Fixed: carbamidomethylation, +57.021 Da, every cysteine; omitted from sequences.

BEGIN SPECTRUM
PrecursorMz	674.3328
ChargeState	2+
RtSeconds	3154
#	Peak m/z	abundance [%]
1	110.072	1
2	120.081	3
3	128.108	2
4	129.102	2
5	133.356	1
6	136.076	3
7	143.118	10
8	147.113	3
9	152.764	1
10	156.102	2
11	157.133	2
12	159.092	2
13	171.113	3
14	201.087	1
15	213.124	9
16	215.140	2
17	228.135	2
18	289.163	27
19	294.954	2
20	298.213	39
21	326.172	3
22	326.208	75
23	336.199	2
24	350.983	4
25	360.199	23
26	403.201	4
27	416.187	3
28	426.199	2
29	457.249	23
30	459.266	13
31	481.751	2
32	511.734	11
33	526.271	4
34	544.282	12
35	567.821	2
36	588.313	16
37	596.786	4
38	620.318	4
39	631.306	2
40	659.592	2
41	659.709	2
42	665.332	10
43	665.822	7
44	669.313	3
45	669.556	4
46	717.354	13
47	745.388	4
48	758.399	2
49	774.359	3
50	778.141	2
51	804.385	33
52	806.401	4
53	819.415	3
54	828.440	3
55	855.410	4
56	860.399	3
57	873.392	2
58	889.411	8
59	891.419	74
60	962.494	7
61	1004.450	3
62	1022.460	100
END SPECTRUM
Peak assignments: 289.163 y(3), 360.199 y(4), 459.266 y(5), 588.313 y(6), 717.354 y(7), 804.385 y(8), 891.419 y(9), 1022.460 y(10), 511.734 y(10)²⁺, 596.786 y(12)²⁺, 156.102 b(1), 213.124 b(2), 326.208 b(3), 457.249 b(4), 544.282 b(5), 1004.450 y(10)-H2O, 526.271 b(5)-H2O, 128.108 a(1), 298.213 a(3), 665.332 p-H2O²⁺, 665.822 p-NH3²⁺, 143.118 internal GI-CO, 171.113 internal GI, 228.135 internal VAG
Proposed peptides: {"(ac)-LGIMSSEEVAGGR": 0.99}
PTMs: acetylation on the N-terminus; Matched intensity: 82%; Cleavages seen: 10 of 12; From protein: Ameloblastin (AMBN, Q9NP70); Precursor neutral mass: 1346.651 Da

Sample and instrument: Species: Homo sapiens. The digestion used trypsin. Tandem mass spectra were obtained by HCD.